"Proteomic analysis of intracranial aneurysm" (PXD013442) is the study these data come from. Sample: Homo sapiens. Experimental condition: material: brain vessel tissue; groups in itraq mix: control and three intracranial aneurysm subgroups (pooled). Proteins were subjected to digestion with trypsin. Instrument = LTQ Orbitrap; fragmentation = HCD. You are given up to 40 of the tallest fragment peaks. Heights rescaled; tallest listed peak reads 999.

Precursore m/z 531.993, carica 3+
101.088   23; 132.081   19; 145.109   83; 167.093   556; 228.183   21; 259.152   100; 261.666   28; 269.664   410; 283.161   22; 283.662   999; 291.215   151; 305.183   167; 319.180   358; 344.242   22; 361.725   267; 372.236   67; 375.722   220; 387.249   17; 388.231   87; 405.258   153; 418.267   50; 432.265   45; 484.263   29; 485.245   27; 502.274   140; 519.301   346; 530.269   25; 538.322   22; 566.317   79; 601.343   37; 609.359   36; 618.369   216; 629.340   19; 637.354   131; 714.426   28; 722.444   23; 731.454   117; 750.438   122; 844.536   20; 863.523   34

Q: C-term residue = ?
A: That is lysine (K).

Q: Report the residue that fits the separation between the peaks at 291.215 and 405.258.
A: The spacing of 114.043 matches asparagine (N), whose residue mass is 114.043.

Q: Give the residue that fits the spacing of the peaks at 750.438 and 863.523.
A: The peaks are 113.085 apart, matching leucine or isoleucine (L/I) with residue mass 113.084.

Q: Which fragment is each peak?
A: 283.66 [b3++] | 319.18 [b4++] | 519.30 [y3+] | 375.72 [b5++] | 618.37 [y4+] | 405.26 [y2+] | 291.22 [y1+] | 502.27 [y3-NH3+] | 637.35 [b4+] | 750.44 [b5+] | 731.45 [y5+] | 259.15 [b1+] | 388.23 [y2-NH3+] | 145.11 [intact tag] | 566.32 [b3+] | 372.24 [b2+] | 432.27 [b6++] | 601.34 [y4-NH3+] | 609.36 [a4+] | 863.52 [b6+] | 714.43 [y5-NH3+] | 722.44 [a5+] | 344.24 [a2+] | 538.32 [a3+] | 844.54 [y6+] | 387.25 [y2-H2O+]

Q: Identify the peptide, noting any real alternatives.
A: (itraq4)-NLH(cam)ALILVNNK(itraq4) [90%]

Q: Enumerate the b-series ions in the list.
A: b1, b2, b3, b4, b5 and b6.

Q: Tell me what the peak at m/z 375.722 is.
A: The ion observed at m/z 375.722 is b5++. It represents the first 5 residues (NLHAL), charge 2+.